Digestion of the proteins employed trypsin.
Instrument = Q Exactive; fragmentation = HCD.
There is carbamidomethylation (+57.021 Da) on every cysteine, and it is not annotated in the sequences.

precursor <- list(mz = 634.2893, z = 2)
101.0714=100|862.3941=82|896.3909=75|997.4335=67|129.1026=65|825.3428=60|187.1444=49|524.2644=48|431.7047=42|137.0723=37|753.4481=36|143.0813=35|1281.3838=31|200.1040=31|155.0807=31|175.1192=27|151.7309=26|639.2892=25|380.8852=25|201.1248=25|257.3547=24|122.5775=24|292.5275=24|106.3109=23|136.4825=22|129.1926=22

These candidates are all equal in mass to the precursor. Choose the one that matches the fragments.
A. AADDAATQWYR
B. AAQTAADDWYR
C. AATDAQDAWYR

The answer is B.

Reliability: 99%
Peak labels: 101.0714 [imm. Q], 896.3909 [y7], 997.4335 [y8], 825.3428 [y6], 524.2644 [y3], 143.0813 [b2], 175.1192 [y1], 639.2892 [y4]